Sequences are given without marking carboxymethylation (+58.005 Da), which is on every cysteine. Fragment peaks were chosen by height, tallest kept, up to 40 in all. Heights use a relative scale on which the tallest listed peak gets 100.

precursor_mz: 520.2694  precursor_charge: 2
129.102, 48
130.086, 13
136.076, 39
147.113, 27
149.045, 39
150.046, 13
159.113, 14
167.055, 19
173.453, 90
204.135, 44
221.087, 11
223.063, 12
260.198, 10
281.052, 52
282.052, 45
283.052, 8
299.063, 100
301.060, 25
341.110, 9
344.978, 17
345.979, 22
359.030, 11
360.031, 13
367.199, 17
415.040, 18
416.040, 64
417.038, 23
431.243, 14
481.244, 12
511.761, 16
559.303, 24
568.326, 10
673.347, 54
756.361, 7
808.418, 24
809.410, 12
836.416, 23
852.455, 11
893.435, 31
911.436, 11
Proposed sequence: (fo)-RVFQNYGK (very likely, 85%)
Modified residues: formylation on the N-terminus | Monoisotopic mass: 1038.5247 Da | Intensity explained: 37% | From protein: Annexin A1 (Anxa1, P10107) | Species: Mus musculus | Residues whose order the peaks leave open: R1-F3
Labelled peaks:
129.102, 48 "y1-18"
130.086, 13 "y1-17"
136.076, 39 "imm. Y"
147.113, 27 "y1"
149.045, 39 "unknown"
150.046, 13 "unknown"
159.113, 14 "unknown"
167.055, 19 "unknown"
173.453, 90 "unknown"
204.135, 44 "y2"
221.087, 11 "unknown"
223.063, 12 "unknown"
260.198, 10 "unknown"
281.052, 52 "unknown"
282.052, 45 "unknown"
283.052, 8 "unknown"
299.063, 100 "unknown"
301.060, 25 "unknown"
341.110, 9 "unknown"
344.978, 17 "unknown"
345.979, 22 "unknown"
359.030, 11 "unknown"
360.031, 13 "unknown"
367.199, 17 "y3"
415.040, 18 "unknown"
416.040, 64 "unknown"
417.038, 23 "unknown"
431.243, 14 "b3"
481.244, 12 "y4"
511.761, 16 "p-17^2"
559.303, 24 "b4"
568.326, 10 "unknown"
673.347, 54 "b5"
756.361, 7 "unknown"
808.418, 24 "a6"
809.410, 12 "unknown"
836.416, 23 "b6"
852.455, 11 "unknown"
893.435, 31 "b7"
911.436, 11 "unknown"

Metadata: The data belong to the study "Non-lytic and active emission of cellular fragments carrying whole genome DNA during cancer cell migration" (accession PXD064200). Material from Mus musculus was analysed. Digestion enzyme: trypsin. Measurements were performed with Orbitrap Fusion as the instrument.